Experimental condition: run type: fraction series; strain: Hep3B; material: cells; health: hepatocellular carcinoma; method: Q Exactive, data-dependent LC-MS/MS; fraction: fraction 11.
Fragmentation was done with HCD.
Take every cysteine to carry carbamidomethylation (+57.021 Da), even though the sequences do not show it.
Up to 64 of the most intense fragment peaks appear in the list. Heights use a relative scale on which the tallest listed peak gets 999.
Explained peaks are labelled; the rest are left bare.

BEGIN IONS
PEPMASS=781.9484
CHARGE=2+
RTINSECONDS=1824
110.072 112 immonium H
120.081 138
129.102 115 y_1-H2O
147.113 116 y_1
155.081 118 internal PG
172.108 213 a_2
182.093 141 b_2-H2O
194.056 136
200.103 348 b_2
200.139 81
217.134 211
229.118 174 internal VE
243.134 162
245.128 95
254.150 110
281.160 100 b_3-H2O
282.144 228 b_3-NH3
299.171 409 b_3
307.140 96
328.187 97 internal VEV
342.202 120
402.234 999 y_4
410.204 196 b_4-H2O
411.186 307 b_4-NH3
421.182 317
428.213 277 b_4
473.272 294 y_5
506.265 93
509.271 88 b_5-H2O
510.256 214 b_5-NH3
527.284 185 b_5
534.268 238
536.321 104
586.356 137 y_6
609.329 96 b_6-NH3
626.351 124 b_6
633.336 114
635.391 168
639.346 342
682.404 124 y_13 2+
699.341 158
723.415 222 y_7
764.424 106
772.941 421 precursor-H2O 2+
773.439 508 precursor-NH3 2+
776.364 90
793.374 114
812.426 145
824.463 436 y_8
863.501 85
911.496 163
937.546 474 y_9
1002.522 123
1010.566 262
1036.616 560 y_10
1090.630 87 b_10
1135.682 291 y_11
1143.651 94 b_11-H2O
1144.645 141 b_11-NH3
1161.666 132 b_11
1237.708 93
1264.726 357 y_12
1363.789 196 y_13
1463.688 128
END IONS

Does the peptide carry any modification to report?
No reportable modification.

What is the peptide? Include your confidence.
  QAVEVVITHLAPGTK: very high

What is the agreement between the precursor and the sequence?
The error is -0.3 ppm relative to the theoretical m/z of 781.9487.